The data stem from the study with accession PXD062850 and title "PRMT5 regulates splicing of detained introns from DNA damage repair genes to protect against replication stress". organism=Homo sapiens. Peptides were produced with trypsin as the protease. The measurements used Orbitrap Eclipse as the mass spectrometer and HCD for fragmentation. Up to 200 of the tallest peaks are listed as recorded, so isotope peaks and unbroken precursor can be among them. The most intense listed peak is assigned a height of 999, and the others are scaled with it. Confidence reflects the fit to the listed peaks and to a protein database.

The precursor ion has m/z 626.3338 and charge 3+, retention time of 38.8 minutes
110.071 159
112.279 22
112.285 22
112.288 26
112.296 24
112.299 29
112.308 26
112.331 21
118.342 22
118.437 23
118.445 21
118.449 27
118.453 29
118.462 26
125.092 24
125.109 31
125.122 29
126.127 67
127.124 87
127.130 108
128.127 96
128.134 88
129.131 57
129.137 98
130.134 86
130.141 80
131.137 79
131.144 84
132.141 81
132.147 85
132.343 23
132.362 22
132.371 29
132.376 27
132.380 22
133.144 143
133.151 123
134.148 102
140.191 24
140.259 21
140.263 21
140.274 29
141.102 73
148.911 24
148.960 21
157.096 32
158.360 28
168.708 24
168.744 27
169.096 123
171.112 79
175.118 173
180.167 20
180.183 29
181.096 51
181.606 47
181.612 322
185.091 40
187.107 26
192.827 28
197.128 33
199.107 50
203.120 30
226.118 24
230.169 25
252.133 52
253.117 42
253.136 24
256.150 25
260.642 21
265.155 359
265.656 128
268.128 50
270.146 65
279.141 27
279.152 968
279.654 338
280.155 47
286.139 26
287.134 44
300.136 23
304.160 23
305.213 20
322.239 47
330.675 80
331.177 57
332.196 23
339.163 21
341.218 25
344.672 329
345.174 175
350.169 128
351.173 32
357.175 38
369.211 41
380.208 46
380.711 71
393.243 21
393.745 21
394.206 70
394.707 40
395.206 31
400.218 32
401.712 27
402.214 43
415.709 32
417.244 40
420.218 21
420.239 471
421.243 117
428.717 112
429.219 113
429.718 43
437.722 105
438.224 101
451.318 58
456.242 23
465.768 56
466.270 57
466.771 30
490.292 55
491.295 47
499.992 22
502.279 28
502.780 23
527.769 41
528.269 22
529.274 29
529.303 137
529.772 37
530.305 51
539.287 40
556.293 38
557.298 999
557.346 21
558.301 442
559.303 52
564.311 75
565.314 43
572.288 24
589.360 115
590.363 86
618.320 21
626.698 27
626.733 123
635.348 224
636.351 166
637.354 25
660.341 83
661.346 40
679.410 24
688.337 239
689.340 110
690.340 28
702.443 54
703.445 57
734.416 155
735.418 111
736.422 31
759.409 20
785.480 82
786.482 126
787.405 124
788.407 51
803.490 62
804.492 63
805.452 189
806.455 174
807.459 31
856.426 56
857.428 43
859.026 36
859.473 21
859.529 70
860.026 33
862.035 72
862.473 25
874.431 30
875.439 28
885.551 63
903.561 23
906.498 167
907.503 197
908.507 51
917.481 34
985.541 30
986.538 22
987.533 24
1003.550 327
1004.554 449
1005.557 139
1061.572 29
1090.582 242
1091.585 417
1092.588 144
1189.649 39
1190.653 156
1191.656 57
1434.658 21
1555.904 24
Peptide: [+304.2071]-DHMVSPTAVAFLER, 0.99
Modifications: a TMTpro tag on the N-terminus
Chemical formula: C77[13C]7H134N20[15N]2O24S
Calculated mass: 1875.9838 Da
Mass error: -2.2 ppm
Organism: Homo sapiens
Precursor neutral mass: 1875.980 Da
Residues whose order the peaks leave open: none
What each peak is:
- imm. H, 110.071
- reporter, 126.127
- reporter, 127.124
- reporter, 127.130
- reporter, 128.127
- reporter, 128.134
- reporter, 129.131
- reporter, 129.137
- reporter, 130.134
- reporter, 130.141
- reporter, 131.137
- reporter, 131.144
- reporter, 132.141
- reporter, 132.147
- reporter, 133.144
- reporter, 133.151
- reporter, 134.148
- int. SP-CO, 157.096
- int. VS-H2O, 169.096
- int. AV, 171.112
- y1, 175.118
- int. PT-H2O, 181.096
- int. SP, 185.091
- int. VS, 187.107
- int. PT, 199.107
- int. SPT-H2O, 268.128
- b2-H2O(2+), 270.146
- b2(2+), 279.152
- b2(2+)+i, 279.654
- b2(2+)+2i, 280.155
- int. SPT, 286.139
- y2-NH3, 287.134
- y2, 304.160
- whole tag, 305.213
- int. AFL, 332.196
- b3(2+), 344.672
- b3(2+)+i, 345.174
- int. SPTA, 357.175
- int. PTAV, 369.211
- b4(2+), 394.206
- b4(2+)+i, 394.707
- b4(2+)+2i, 395.206
- y3-NH3, 400.218
- y3, 417.244
- b1, 420.239
- b1+i, 421.243
- b5-H2O(2+), 428.717
- b5-H2O(2+)+i, 429.219
- b5-H2O(2+)+2i, 429.718
- b5(2+), 437.722
- b5(2+)+i, 438.224
- y9(2+), 502.279
- y9(2+)+i, 502.780
- b7-H2O(2+), 527.769
- b7-H2O(2+)+i, 528.269
- a2, 529.303
- a2+i, 530.305
- b2-H2O, 539.287
- b2, 557.298
- b2+i, 558.301
- b2+2i, 559.303
- y4, 564.311
- y4+i, 565.314
- b8(2+), 572.288
- y5-NH3, 618.320
- y5, 635.348
- y5+i, 636.351
- y5+2i, 637.354
- a3, 660.341
- a3+i, 661.346
- b3, 688.337
- b3+i, 689.340
- b3+2i, 690.340
- y6, 734.416
- y6+i, 735.418
- y6+2i, 736.422
- a4, 759.409
- b4, 787.405
- b4+i, 788.407
- y7, 805.452
- y7+i, 806.455
- y7+2i, 807.459
- b5-H2O, 856.426
- b5-H2O+i, 857.428
- b5, 874.431
- b5+i, 875.439
- y8, 906.498
- y9-H2O, 985.541
- y9-H2O+i, 986.538
- y9-H2O+2i, 987.533
- y9, 1003.550
- y10, 1090.582
- y11, 1189.649